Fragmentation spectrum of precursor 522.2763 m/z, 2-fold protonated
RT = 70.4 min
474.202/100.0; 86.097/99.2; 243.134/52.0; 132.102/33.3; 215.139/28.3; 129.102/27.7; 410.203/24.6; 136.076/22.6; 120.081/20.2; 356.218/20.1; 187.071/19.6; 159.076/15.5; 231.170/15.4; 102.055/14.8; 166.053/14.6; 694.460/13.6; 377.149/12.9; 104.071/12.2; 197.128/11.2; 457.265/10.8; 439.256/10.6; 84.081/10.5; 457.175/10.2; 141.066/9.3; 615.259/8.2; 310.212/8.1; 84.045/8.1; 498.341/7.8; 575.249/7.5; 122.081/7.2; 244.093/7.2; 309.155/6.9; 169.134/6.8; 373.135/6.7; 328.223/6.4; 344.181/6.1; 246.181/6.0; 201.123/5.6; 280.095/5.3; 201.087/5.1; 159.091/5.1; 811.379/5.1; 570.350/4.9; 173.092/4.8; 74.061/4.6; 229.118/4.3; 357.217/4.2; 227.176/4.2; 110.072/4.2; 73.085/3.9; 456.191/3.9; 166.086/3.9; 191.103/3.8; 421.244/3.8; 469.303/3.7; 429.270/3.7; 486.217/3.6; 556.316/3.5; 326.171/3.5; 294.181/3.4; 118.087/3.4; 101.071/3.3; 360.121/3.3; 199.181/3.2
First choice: IEILTPPNM[Oxidation]
Assignment confidence: 99%
PTMs: oxidation on M9; Molecular formula: C46H78N10O15S; Precursor error: +1.1 ppm; Bond coverage: 7 of 8; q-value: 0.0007; Taxon: Homo sapiens; Neutral mass: 1042.538 Da
Matched peaks: 166.053: y1 | 280.095: y2 | 377.149: y3 | 474.202: y4 | 575.249: y5 | 243.134: b2 | 356.218: b3 | 469.303: b4 | 570.350: b5 | 360.121: y3-NH3 | 410.203: y4-CH4SO | 456.191: y4-H2O | 457.175: y4-NH3 | 215.139: a2 | 328.223: a3 | 199.181: internal-IL-CO | 227.176: internal-IL | 309.155: internal-PPN | 457.265: internal-EILT | 74.061: immonium T | 84.045: immonium E-H2O | 86.097: immonium L/I | 102.055: immonium E

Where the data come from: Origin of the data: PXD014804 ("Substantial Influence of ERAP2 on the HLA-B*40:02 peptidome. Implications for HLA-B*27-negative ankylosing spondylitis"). Sample source (organism): Homo sapiens. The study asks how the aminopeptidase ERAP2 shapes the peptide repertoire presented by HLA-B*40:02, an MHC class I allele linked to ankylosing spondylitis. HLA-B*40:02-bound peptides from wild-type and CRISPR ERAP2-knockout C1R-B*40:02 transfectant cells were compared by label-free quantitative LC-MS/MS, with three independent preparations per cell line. Recorded for this sample: strain: HMy2.C1R transfected with HLA-B*40:02; material: B lymphoblastoid cells; extract: HLA class I-bound peptides (W6/32 immunoaffinity, acid elution). Protease treatment was omitted before the peptides were measured. Fragmentation was carried out by HCD, with Q Exactive as the instrument.